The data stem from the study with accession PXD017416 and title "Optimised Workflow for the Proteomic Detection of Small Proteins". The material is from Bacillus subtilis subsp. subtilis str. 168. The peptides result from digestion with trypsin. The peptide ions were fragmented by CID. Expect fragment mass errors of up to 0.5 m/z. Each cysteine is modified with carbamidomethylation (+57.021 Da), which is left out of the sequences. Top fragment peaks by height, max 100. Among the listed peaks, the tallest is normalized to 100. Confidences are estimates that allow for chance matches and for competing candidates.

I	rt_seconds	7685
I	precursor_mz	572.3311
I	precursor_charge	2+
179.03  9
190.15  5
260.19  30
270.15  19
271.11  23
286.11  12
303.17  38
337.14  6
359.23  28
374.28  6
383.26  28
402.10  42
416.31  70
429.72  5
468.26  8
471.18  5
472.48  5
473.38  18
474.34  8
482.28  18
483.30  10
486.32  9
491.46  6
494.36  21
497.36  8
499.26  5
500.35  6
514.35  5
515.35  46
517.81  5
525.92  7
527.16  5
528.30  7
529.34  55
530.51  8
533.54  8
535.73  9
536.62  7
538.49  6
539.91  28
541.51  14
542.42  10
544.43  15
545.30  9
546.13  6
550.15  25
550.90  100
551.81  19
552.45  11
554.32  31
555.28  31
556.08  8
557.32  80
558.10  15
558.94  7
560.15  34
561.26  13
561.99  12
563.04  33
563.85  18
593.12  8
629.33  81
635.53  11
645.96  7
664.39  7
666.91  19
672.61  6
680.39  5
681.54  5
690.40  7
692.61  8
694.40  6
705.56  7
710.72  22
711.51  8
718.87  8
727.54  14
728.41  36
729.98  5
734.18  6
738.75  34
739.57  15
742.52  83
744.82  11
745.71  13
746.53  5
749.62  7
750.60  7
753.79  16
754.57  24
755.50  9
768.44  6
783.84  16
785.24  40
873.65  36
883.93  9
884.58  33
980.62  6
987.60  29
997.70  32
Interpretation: [Carbamyl]-LNMLNVGVIK
Posterior probability: 90%
Could also be: n/a
Formula: C50H90N14O14S | Calculated mass: 1142.6482 Da | Error: -0.5 ppm | Explained intensity: 37% | From protein: UPF0435 protein YfkK (yfkK, O35019) | Protein positions: 20-29 | Taxon: Bacillus subtilis
Fragment annotation:
| m/z | ion |
|---|---|
| 260.19 | y2 |
| 271.11 | b2 |
| 359.23 | y3 |
| 374.28 | a3 |
| 402.10 | b3 |
| 416.31 | y4 |
| 494.36 | y9++ |
| 497.36 | b4-H2O |
| 515.35 | y5 or b4 |
| 563.04 | prec-H2O++ |
| 629.33 | y6 or b5 |
| 728.41 | b6 |
| 742.52 | y7 |
| 768.44 | b7-NH3 |
| 785.24 | b7 |
| 873.65 | y8 |
| 884.58 | b8 |
| 980.62 | b9-NH3 |
| 987.60 | y9 |
| 997.70 | b9 |